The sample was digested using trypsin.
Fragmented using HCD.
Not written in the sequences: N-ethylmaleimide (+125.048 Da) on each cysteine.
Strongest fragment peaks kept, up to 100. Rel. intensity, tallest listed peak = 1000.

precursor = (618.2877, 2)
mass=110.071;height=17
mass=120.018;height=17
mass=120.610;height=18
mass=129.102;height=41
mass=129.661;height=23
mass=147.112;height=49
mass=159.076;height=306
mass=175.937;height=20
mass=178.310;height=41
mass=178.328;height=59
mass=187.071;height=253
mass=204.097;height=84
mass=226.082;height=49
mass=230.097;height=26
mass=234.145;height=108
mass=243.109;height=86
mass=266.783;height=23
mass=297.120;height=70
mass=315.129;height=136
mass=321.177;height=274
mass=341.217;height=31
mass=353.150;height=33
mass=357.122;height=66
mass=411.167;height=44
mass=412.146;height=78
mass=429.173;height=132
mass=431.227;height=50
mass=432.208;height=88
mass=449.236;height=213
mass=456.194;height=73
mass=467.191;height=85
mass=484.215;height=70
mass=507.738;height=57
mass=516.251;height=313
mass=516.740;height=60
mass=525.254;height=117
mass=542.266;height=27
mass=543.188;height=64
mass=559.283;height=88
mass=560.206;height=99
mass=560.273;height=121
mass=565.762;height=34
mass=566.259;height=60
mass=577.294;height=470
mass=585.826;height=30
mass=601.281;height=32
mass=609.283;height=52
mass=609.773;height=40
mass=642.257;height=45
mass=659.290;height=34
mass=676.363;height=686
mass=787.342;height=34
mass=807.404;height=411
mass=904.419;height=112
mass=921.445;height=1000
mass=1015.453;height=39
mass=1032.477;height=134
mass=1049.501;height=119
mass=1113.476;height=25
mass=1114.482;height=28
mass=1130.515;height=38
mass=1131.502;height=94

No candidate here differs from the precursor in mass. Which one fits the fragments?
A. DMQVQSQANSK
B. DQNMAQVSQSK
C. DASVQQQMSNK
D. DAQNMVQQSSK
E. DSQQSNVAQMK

Final answer: D, DAQNMVQQSSK.

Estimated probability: 99%
Peak assignments: y1-H2O = 129.102, y1 = 147.112, a2 = 159.076, b2 = 187.071, y2 = 234.145, internal QN = 243.109, b3-H2O = 297.120, b3 = 315.129, y3 = 321.177, b4-H2O = 411.167, b4-NH3 = 412.146, b4 = 429.173, y4-H2O = 431.227, y4-NH3 = 432.208, y4 = 449.236, y9-H2O++ = 516.251, y9-NH3++ = 516.740, y9++ = 525.254, b5-NH3 = 543.188, y5-H2O = 559.283, y5-NH3 = 560.273, y5 = 577.294, parent-H2O++ = 609.283, parent-NH3++ = 609.773, b6-NH3 = 642.257, y6 = 676.363, b7 = 787.342, y7 = 807.404, y8-NH3 = 904.419, y8 = 921.445, y9-NH3 = 1032.477, y9 = 1049.501